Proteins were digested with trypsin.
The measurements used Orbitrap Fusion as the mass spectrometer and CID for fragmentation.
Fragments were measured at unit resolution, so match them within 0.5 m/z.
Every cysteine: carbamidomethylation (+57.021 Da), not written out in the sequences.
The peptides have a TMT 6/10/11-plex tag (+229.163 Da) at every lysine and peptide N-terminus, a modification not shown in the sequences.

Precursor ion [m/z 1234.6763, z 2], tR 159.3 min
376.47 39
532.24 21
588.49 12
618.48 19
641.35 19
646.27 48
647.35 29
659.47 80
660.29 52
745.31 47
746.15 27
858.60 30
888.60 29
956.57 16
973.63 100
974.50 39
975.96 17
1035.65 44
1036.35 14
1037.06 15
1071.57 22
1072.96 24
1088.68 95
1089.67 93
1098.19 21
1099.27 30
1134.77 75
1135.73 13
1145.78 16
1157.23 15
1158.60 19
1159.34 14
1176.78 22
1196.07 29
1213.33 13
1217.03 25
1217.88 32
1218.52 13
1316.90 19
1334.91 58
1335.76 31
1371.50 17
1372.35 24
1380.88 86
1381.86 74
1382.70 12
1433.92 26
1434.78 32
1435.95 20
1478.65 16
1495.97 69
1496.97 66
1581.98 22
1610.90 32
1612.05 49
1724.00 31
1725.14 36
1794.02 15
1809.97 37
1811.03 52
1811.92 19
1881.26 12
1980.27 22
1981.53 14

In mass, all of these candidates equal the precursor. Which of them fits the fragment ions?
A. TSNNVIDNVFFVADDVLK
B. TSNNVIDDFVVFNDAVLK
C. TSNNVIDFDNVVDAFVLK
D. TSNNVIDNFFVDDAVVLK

B, peptide TSNNVIDDFVVFNDAVLK.

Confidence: 99%
Marked peaks:
y1: 376.47
b3: 532.24
y3: 588.49
a4: 618.48
b4: 646.27
y4: 659.47
b5: 745.31
b5 isotope: 746.15
b6: 858.60
y6: 888.60
b7-NH3: 956.57
b7: 973.63
b7 isotope: 974.50
y7: 1035.65
b8-NH3: 1071.57
b8: 1088.68
y8: 1134.77
y8 isotope: 1135.73
b9-NH3: 1218.52
b10-H2O: 1316.90
b10: 1334.91
b10 isotope: 1335.76
y10: 1380.88
y10 isotope: 1381.86
b11: 1433.92
y11: 1495.97
y11 isotope: 1496.97
y12: 1610.90
y13: 1724.00
y13 isotope: 1725.14
b14: 1809.97
b16: 1980.27